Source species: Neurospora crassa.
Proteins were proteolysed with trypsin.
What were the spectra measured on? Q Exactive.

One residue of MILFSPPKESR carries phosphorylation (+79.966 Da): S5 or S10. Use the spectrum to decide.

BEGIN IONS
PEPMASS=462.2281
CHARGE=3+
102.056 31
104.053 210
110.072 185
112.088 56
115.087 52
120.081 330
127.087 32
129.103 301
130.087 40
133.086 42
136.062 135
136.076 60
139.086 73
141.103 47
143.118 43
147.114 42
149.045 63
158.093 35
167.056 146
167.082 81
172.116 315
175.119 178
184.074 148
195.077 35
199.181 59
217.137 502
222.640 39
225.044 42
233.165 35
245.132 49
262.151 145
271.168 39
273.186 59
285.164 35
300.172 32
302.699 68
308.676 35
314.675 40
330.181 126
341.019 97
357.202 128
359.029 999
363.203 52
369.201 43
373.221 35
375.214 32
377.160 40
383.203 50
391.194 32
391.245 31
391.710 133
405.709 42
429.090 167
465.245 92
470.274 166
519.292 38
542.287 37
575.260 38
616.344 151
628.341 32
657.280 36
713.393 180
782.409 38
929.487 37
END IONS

Localized to S5: MILFS[Phospho]PPKESR. It is S5, and not S10, that fits y2 at 262.151, y5 at 616.344 and y6 at 713.393.

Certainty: firm
Fragment annotation: 217.137 (a2) | 120.081 (Imm-F) | 104.053 (Imm-M) | 713.393 (y6) | 175.119 (y1) | 616.344 (y5) | 262.151 (y2) | 391.710 (y7-H3PO4++) | 357.202 (y6++) | 465.245 (y8-H3PO4++) | 112.088 (Imm-R-NH3) | 245.132 (b2) | 519.292 (y4) | 782.409 (y7-H3PO4) | 929.487 (y8-H3PO4) | 158.093 (y1-NH3) | 308.676 (y5++) | 391.194 (y3) | 102.056 (Imm-E)